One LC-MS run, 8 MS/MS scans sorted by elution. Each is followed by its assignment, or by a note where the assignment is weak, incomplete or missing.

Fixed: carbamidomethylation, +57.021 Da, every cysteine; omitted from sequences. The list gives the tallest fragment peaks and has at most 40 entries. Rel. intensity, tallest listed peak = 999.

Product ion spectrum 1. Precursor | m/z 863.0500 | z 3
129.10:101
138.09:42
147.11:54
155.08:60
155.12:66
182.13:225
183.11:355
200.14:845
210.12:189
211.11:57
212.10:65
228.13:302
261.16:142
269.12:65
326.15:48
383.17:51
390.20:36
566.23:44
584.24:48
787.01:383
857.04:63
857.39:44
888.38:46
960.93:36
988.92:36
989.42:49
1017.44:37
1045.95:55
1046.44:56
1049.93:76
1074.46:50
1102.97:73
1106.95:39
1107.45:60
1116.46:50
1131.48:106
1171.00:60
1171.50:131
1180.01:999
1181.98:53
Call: QVPGGGGGGGSGGGGGSGGGGSGGGRGAGGEENK isolated at M+1 - 90%
Calculated monoisotopic mass: 2585.1199 Da
Residues the ladder does not order: Q1-V2, G9-S11, G12-E31
Assignments: 147.11 = y1 | 261.16 = y2 | 390.20 = y3 | 888.38 = y23(2+) | 988.92 = y26(2+) | 1017.44 = y27(2+) | 1045.95 = y28(2+) | 1074.46 = y29(2+) | 1102.97 = y30(2+) | 1131.48 = y31(2+) | 1180.01 = y32(2+) | 787.01 = y32(3+) | 228.13 = b2 | 129.10 = y1-H2O | 1171.00 = y32-H2O(2+) | 1171.50 = y32-NH3(2+) | 210.12 = b2-H2O | 211.11 = b2-NH3 | 200.14 = a2 | 857.04 = precursor-NH3(3+) | 155.08 = PG internal | 212.10 = PGG internal | 269.12 = PGGG internal | 326.15 = PGGGG internal | 383.17 = PGGGGG internal | 989.42 = y26(2+)+i

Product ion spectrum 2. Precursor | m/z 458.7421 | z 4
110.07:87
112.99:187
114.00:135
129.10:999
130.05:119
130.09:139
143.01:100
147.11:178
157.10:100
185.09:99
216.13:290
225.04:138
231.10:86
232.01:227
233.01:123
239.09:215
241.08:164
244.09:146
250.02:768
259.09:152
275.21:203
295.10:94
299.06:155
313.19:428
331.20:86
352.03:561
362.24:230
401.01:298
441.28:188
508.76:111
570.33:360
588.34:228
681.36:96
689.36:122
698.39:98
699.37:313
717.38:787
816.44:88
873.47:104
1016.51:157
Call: KRGISSSNEGVEEPSKK - 90%
Calculated monoisotopic mass: 1830.9436 Da
Residues the ladder does not order: K1-E9, E13-P14
Assignments: 147.11 = y1 | 275.21 = y2 | 362.24 = y3 | 588.34 = y5 | 717.38 = y6 | 816.44 = y7 | 873.47 = y8 | 1016.51 = b10 | 508.76 = b10(2+) | 129.10 = y1-H2O | 130.09 = y1-NH3 | 441.28 = y4-H2O | 570.33 = y5-H2O | 698.39 = b7-H2O | 313.19 = PSK internal

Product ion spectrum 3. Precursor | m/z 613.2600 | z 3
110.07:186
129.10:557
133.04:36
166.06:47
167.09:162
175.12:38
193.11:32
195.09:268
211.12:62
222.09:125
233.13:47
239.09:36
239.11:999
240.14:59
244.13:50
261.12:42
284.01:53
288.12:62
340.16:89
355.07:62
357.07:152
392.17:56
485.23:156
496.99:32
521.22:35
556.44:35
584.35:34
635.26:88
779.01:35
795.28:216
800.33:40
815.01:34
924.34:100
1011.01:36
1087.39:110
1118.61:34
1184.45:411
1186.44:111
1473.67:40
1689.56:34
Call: THTGEKPYECNECGR - 99%
Calculated monoisotopic mass: 1836.7519 Da
Residues the ladder does not order: T1-H2, G4-K6, C13-G14
Assignments: 175.12 = y1 | 392.17 = y3 | 521.22 = y4 | 635.26 = y5 | 795.28 = y6 | 924.34 = y7 | 1087.39 = y8 | 1184.45 = y9 | 800.33 = y13(2+) | 239.11 = b2 | 340.16 = b3 | 211.12 = a2 | 233.13 = PY-CO internal | 261.12 = PY internal | 288.12 = TGE internal | 110.07 = Imm-H | 133.04 = Imm-C(cam)

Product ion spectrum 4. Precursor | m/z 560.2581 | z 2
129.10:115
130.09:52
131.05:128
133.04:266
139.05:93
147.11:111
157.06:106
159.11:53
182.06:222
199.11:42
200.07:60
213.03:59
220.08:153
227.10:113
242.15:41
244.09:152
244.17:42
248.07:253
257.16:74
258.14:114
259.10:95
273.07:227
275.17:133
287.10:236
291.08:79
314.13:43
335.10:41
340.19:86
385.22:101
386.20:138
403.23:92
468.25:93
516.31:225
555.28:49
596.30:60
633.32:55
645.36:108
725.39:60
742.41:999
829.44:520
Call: [Carbamyl]-SCSPELQQK - 99%
Calculated monoisotopic mass: 1118.5026 Da
Residues the ladder does not order: none
Assignments: 147.11 = y1 | 275.17 = y2 | 403.23 = y3 | 516.31 = y4 | 645.36 = y5 | 742.41 = y6 | 829.44 = y7 | 131.05 = b1 | 291.08 = b2 | 129.10 = y1-H2O | 130.09 = y1-NH3 | 257.16 = y2-H2O | 258.14 = y2-NH3 | 385.22 = y3-H2O | 386.20 = y3-NH3 | 725.39 = y6-NH3 | 273.07 = b2-H2O | 199.11 = PE-CO internal | 220.08 = CS-CO internal | 227.10 = PE internal | 242.15 = LQ internal | 248.07 = CS internal | 314.13 = SPE internal | 340.19 = PEL internal | 468.25 = PELQ internal | 596.30 = PELQQ internal | 133.04 = Imm-C(cam)

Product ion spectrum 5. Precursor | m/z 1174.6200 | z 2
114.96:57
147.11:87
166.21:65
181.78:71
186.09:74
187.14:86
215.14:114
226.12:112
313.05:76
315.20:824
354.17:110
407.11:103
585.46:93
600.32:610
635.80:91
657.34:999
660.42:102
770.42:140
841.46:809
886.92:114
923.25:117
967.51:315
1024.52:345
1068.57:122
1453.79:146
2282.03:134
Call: TLLSPQQQQQQQVALGPGMPAK - 90%
Calculated monoisotopic mass: 2347.2318 Da
Residues the ladder does not order: T1-L2, L3-S4, P5-V13, P17-M19, P20-A21
Assignments: 147.11 = y1 | 315.20 = y3 | 600.32 = y6 | 657.34 = y7 | 770.42 = y8 | 841.46 = y9 | 967.51 = y18(2+) | 215.14 = b2 | 187.14 = a2 | 226.12 = PQ internal

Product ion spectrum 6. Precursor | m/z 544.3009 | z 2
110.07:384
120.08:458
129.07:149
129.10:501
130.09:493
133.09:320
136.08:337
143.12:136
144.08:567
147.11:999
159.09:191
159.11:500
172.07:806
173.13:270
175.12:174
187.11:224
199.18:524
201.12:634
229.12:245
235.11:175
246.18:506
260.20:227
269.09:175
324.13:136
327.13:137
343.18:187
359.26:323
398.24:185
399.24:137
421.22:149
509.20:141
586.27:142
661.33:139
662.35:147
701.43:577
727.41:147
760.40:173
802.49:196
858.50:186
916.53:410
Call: [Carbamyl]-QNTGVWLVK - 99%
Calculated monoisotopic mass: 1086.5822 Da
Residues the ladder does not order: G4-W6
Assignments: 147.11 = y1 | 246.18 = y2 | 359.26 = y3 | 701.43 = y6 | 802.49 = y7 | 916.53 = y8 | 172.07 = b1 | 129.10 = y1-H2O | 130.09 = y1-NH3 | 269.09 = b2-NH3 | 144.08 = a1 | 343.18 = GVW internal | 399.24 = VWL internal | 159.09 = Imm-W

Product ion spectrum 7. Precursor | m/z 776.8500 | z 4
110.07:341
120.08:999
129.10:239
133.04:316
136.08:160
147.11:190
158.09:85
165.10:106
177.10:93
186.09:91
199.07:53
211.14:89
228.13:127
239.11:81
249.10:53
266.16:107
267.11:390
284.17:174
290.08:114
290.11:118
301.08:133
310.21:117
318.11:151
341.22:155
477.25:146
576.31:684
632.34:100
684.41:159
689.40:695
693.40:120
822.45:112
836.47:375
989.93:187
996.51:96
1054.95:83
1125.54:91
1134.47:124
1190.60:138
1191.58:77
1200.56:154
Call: HEPLVLFCESCDTLTCRDCQLNAHK isolated at M+1 - 80%
Assignments: 147.11 = y1 | 284.17 = y2 | 989.93 = y16(2+) | 1134.47 = y18(2+) | 267.11 = b2 | 477.25 = b4 | 576.31 = b5 | 689.40 = b6 | 836.47 = b7 | 996.51 = b8 | 1125.54 = b9 | 129.10 = y1-H2O | 266.16 = y2-H2O | 249.10 = b2-H2O | 239.11 = a2 | 158.09 = NA-CO internal | 186.09 = NA internal | 211.14 = PL internal | 228.13 = LN internal | 290.08 = CE internal | 310.21 = PLV internal | 110.07 = Imm-H | 120.08 = Imm-F | 133.04 = Imm-C(cam)

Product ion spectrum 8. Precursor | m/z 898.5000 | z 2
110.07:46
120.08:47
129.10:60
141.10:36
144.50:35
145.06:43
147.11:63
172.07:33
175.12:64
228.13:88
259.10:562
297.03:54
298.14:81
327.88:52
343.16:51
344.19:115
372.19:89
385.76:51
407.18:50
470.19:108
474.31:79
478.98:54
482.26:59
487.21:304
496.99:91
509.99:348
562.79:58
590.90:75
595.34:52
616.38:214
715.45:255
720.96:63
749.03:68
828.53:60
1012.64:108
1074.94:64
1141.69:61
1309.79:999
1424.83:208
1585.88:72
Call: SGNLDPAELAIVAAAQKK - 99%
Calculated monoisotopic mass: 1794.9840 Da
Residues the ladder does not order: S1-G2, P6-A7, L9-A10, A15-K17
Assignments: 147.11 = y1 | 474.31 = y4 | 616.38 = y6 | 715.45 = y7 | 828.53 = y8 | 1012.64 = y10 | 1141.69 = y11 | 1309.79 = y13 | 1424.83 = y14 | 145.06 = b2 | 259.10 = b3 | 372.19 = b4 | 487.21 = b5 | 129.10 = y1-H2O | 470.19 = b5-NH3 | 344.19 = a4 | 172.07 = GN internal | 228.13 = NL internal | 298.14 = PAE internal | 343.16 = NLD internal | 482.26 = PAELA internal | 595.34 = PAELAI internal

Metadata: Taxonomy: Homo sapiens. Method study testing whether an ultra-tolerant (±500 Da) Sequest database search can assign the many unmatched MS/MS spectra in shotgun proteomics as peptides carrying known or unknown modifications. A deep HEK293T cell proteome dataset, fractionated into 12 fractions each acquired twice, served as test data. Sample details: strain: HEK293T; material: cells; method: Q Exactive, data-dependent MS/MS. enzyme=trypsin. Peptide fragmentation: HCD.